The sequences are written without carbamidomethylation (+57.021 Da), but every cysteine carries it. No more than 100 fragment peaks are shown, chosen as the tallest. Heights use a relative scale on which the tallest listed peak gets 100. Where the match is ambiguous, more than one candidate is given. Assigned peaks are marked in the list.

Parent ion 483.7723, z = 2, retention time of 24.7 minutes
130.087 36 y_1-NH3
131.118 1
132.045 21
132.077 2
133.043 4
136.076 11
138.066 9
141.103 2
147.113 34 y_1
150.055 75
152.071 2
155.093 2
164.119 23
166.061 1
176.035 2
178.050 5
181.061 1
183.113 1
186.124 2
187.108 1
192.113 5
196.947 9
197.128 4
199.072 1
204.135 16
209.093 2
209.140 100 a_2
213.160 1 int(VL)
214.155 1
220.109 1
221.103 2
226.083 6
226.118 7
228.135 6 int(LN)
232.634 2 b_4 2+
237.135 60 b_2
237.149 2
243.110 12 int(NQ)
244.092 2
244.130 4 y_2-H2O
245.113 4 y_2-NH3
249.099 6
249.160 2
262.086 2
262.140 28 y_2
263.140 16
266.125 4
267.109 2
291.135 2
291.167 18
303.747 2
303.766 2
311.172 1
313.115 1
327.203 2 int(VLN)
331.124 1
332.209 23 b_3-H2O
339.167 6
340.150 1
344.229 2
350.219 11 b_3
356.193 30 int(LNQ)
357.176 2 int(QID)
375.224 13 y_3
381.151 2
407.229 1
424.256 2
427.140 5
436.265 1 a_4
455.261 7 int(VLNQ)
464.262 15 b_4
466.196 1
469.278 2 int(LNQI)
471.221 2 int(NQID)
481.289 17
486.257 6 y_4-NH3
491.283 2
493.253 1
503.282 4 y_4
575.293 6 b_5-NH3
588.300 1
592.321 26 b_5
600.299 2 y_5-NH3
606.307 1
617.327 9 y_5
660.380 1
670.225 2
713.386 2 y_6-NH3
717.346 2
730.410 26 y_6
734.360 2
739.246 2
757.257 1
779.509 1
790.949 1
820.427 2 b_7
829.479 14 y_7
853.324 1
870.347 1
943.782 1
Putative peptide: HVLNQIDK
ID confidence: 99%
Mods: none
Molecular formula: C42H71N13O13
Monoisotopic mass: 965.5294 Da
Precursor mass error: +0.6 ppm
Backbone bonds with an ion: 7 of 7
Protein: Alpha-2-HS-glycoprotein (AHSG, A0A5F5Q0V8)
Observed mass: 965.530 Da
Residues the ladder does not order: none

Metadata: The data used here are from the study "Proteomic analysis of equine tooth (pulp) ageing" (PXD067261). The sample derives from Equus caballus. Recorded for this sample: material: dental pulp of cheek tooth; extract: guanidine hydrochloride extract. Proteins were digested with trypsin. Measured on Q Exactive HF.